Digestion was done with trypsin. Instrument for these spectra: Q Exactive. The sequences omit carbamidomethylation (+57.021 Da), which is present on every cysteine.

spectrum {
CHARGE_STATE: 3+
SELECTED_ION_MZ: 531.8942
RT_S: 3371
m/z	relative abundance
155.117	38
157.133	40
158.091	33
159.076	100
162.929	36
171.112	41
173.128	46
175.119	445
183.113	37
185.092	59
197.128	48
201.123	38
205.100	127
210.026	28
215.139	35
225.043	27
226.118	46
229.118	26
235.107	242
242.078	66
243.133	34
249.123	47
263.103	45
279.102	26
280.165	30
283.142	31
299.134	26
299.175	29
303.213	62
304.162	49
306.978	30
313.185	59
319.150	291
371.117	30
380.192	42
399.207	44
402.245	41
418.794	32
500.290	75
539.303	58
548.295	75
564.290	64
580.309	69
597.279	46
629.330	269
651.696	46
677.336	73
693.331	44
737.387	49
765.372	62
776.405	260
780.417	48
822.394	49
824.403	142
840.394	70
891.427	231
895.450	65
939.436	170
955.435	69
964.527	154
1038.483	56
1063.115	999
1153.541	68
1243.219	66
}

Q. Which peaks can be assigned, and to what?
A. 175.119 = y1 +R, 303.213 = y2 +K, 548.295 = y4 +NM, 677.336 = y5 +E, 824.403 = y6 +F, 939.436 = y7 +D, 158.091 = y1-NH3, 185.092 = b2-CH4SO

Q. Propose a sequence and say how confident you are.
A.
#1 M(+15.99)TGSDFDFENMKR, fairly confident, 90%
#2 MTGSDFDFENM(+15.99)KR, doubtful, 5%
Same sequence; the site is what is uncertain.

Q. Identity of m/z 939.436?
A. It is y7 at m/z 939.436: the last 7 residues (DFENMKR), charge 1+.

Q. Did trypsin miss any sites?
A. 1 found, after K12.